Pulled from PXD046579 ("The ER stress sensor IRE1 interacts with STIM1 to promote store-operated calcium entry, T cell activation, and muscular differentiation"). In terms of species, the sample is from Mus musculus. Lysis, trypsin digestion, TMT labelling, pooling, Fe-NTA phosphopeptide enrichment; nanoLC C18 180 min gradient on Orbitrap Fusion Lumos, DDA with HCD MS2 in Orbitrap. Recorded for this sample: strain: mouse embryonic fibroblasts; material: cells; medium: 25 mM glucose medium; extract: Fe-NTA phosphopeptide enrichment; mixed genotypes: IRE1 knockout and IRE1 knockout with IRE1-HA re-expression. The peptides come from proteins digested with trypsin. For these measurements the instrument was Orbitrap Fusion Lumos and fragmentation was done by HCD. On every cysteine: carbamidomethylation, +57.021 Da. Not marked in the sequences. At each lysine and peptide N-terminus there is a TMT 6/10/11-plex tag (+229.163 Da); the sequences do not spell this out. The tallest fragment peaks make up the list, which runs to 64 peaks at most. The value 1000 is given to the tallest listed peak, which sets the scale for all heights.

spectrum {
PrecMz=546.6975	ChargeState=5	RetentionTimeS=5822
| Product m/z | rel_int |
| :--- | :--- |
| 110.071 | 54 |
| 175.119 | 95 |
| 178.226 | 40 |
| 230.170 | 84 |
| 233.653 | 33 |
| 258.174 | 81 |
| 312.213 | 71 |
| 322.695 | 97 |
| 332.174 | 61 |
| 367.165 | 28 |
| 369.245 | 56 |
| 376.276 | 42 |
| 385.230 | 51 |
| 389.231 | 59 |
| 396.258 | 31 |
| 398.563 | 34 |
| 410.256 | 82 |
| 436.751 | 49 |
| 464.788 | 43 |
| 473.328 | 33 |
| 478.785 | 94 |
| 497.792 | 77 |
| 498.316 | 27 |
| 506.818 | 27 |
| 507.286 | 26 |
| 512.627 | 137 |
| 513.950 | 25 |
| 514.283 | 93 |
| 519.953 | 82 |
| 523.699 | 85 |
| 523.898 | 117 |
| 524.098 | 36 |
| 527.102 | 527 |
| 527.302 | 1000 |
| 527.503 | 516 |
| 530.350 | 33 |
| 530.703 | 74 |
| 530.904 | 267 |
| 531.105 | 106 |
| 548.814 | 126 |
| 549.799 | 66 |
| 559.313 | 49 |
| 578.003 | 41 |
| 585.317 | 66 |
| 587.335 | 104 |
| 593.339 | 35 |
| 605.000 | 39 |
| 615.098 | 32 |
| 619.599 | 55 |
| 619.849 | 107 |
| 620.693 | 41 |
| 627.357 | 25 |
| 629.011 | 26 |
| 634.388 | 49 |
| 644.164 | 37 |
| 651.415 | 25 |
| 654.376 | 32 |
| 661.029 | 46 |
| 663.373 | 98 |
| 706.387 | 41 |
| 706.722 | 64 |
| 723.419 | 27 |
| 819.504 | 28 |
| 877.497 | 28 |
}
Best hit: RPPAPAHAS(+79.97)PIRAPEVEELARR [near certain]
Monoisotopic mass: 2728.4489 Da
Mass error: +0.8 ppm
Explained intensity: 59%
Cleavages seen: 11 of 21
Species: Mus musculus
Measured neutral mass: 2728.451 Da
Labelled peaks:
110.071 → Imm-H
175.119 → y1
230.170 → whole tag
233.653 → b2-NH3++
258.174 → y4++
322.695 → y5++
385.230 → y3-NH3
410.256 → b6++
436.751 → y7++
478.785 → b7++
498.316 → y4-NH3
512.627 → y13+++
527.102 → p-H3PO4^5
527.302 → p-H3PO4^5 M+1
527.503 → p-H3PO4^5 M+2
548.814 → b9-H3PO4++
549.799 → y9++
585.317 → y10++
627.357 → y5-NH3
634.388 → b4-NH3
651.415 → b4
663.373 → y11++
819.504 → b6